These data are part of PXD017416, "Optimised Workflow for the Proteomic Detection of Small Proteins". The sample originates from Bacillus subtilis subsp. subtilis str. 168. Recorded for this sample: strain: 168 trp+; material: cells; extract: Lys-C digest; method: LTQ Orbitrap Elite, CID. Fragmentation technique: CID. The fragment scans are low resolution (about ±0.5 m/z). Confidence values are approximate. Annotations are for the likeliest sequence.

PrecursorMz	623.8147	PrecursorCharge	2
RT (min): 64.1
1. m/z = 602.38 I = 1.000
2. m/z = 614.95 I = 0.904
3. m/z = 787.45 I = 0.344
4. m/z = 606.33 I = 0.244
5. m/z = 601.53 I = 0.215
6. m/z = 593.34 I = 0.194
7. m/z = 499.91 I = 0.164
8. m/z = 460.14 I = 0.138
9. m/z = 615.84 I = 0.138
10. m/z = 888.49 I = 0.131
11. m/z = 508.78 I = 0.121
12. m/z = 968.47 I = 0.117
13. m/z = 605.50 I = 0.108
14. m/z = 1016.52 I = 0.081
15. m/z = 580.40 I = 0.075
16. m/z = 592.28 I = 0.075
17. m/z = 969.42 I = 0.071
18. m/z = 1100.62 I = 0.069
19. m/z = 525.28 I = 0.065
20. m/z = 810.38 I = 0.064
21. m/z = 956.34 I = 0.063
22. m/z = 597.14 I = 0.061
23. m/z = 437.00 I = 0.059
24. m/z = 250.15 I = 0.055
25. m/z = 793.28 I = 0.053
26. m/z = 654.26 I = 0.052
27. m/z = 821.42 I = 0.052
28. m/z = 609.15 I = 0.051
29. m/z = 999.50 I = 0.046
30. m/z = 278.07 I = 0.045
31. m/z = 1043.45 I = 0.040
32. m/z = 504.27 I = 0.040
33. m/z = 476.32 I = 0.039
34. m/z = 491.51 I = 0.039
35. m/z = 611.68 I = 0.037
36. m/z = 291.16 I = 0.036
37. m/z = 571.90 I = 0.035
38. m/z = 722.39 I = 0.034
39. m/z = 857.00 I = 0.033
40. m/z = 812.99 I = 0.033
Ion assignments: 460.14 [b4]; 499.91 [y7-H2O(2+)]; 504.27 [y3]; 508.78 [y7(2+)]; 614.95 [p-H2O(2+)]; 787.45 [y5]; 888.49 [y6]; 999.50 [y7-NH3]; 1016.52 [y7]; 1100.62 [b8]
Putative IDs:
#1 TEQTPWWK(+43.01)K (0.80)
#2 TEQTPWWKK(+43.01) (0.05)
The peaks do not settle the modification site.
Protein: Trehalose-6-phosphate hydrolase (treA, P39795)